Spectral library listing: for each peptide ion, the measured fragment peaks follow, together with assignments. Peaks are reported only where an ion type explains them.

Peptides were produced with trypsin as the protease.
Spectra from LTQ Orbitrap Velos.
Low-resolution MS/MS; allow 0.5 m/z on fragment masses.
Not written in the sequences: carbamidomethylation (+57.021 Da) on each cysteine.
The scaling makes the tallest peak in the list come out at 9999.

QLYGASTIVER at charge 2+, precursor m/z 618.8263
[996.46,517] [y9+ iso1] [995.49,1047] [y9+] [833.46,475] [y8+ iso1] [832.43,996] [y8+] [776.46,152] [y7+ iso1] [775.39,355] [y7+] [705.37,557] [y6+ iso1] [704.36,1664] [y6+]
[686.33,241] [y6-H2O+] [609.95,9999] [p-H2O++] [603.39,348] [b6-NH3+] [599.36,292] [y5-H2O+] [533.27,172] [b5+] [517.30,348] [y4+ iso1] [516.26,1127] [y4+] [446.19,177] [b4-NH3+ iso1]
[445.19,745] [b4-NH3+] [405.23,294] [b3+] [404.24,160] [y3+ iso1] [403.26,718] [y3+] [388.18,257] [b3-NH3+] [304.13,269] [y2+]
Confidence in the match: 0.99